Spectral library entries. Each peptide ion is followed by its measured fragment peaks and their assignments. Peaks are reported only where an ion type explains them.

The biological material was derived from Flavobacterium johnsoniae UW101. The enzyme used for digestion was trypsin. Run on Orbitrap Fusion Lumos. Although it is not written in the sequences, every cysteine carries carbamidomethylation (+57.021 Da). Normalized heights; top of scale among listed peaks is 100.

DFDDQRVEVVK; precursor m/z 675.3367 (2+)
add_peak(120.080, 14.7) <imm F>
add_peak(129.102, 40.5) <y1-H2O>
add_peak(130.086, 30.8) <y1-NH3>
add_peak(147.112, 68.1) <y1>
add_peak(228.170, 6.4) <y2-H2O>
add_peak(235.107, 52.9) <a2>
add_peak(246.181, 33.5) <y2>
add_peak(263.102, 16.0) <b2>
add_peak(345.249, 9.2) <y3>
add_peak(378.129, 6.2) <b3>
add_peak(420.751, 4.2) <y7-NH3++>
add_peak(429.264, 14.7) <y7++>
add_peak(486.777, 12.8) <y8++>
add_peak(503.217, 10.9) <b8++>
add_peak(513.277, 6.7) <int. QRVE>
add_peak(617.824, 10.2) <y10++>
add_peak(666.830, 5.2) <parent-NH3++>
add_peak(777.315, 9.6) <b6>
add_peak(857.519, 14.5) <y7>
add_peak(876.379, 8.8) <b7>
add_peak(972.546, 9.8) <y8>
add_peak(977.425, 8.1) <a8>
add_peak(1005.425, 100.0) <b8>
add_peak(1076.495, 14.5) <a9>
add_peak(1087.578, 11.9) <y9>
add_peak(1104.492, 82.7) <b9>
add_peak(1175.565, 23.5) <a10>
add_peak(1203.563, 38.9) <b10>
Estimated confidence: high, 99%

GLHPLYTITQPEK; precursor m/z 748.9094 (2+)
add_peak(129.101, 16.4) <y1-H2O>
add_peak(130.086, 10.5) <y1-NH3>
add_peak(136.075, 12.9) <imm Y>
add_peak(147.112, 17.2) <y1>
add_peak(223.155, 10.1) <int. LH-CO>
add_peak(227.102, 12.0) <int. PE>
add_peak(235.118, 8.6) <int. HP>
add_peak(251.149, 10.5) <int. LH>
add_peak(290.160, 77.8) <b3-H2O>
add_peak(308.171, 88.5) <b3>
add_peak(373.207, 42.3) <y3>
add_peak(475.256, 12.9) <int. PLYT>
add_peak(484.238, 8.3) <y4-NH3>
add_peak(588.338, 7.2) <int. PLYTI>
add_peak(602.315, 16.3) <y5>
add_peak(715.398, 7.4) <y6>
add_peak(979.506, 21.4) <y8>
add_peak(1092.596, 15.8) <y9>
add_peak(1189.644, 100.0) <y10>
Estimated confidence: high, 99%

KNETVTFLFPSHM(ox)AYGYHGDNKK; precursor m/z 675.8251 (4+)
add_peak(173.128, 10.2) <int. TV-CO>
add_peak(201.123, 6.7) <int. TV>
add_peak(207.112, 100.0) <int. AY-CO>
add_peak(226.119, 8.6) <b2-NH3>
add_peak(235.107, 34.2) <int. AY>
add_peak(337.179, 7.1) <b6++>
add_peak(389.250, 15.9) <y3>
add_peak(401.709, 6.9) <b7-H2O++>
add_peak(540.913, 15.2) <y14+++>
add_peak(541.246, 17.2) <y14+++ iso1>
add_peak(561.300, 22.8) <y5>
add_peak(572.304, 13.2) <b5>
add_peak(589.935, 7.8) <y15+++>
add_peak(655.341, 17.5) <b6-H2O>
add_peak(673.351, 18.2) <b6>
add_peak(686.822, 9.0) <y12-CH4SO++>
add_peak(698.359, 13.9) <y6>
add_peak(718.821, 17.5) <y12++>
add_peak(730.339, 10.5) <y13-CH4SO++>
add_peak(762.342, 17.0) <y13++>
add_peak(778.864, 51.8) <y14-CH4SO++>
add_peak(802.357, 83.1) <y14-NH3++>
add_peak(810.865, 79.7) <y14++>
add_peak(820.419, 61.1) <b7>
add_peak(852.400, 13.9) <y15-CH4SO++>
add_peak(884.399, 14.7) <y15++>
add_peak(905.505, 8.9) <a8>
add_peak(916.482, 10.4) <b8-NH3>
add_peak(918.443, 14.9) <y8>
add_peak(933.502, 46.4) <b8>
add_peak(940.942, 9.3) <y16++>
add_peak(1063.554, 6.8) <b9-NH3>
add_peak(1080.574, 14.0) <b9>
add_peak(1152.539, 9.7) <y10>
add_peak(1153.545, 12.7) <y10 iso1>
add_peak(1235.581, 13.2) <y11-CH4SO>
Estimated confidence: high, 99%

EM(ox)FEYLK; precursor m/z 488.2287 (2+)
add_peak(102.054, 7.4) <a1>
add_peak(120.080, 62.7) <imm F>
add_peak(129.102, 37.5) <y1-H2O>
add_peak(130.086, 33.2) <y1-NH3>
add_peak(136.076, 8.9) <imm Y>
add_peak(147.113, 73.0) <y1>
add_peak(213.087, 10.8) <b2-CH4SO>
add_peak(242.186, 6.8) <y2-H2O>
add_peak(259.074, 73.9) <b2-H2O>
add_peak(260.197, 40.8) <y2>
add_peak(406.142, 10.4) <b3-H2O>
add_peak(423.261, 50.3) <y3>
add_peak(440.182, 46.3) <int. FEY>
add_peak(535.185, 11.9) <b4-H2O>
add_peak(552.304, 27.4) <y4>
add_peak(699.371, 100.0) <y5>
Estimated confidence: high, 99%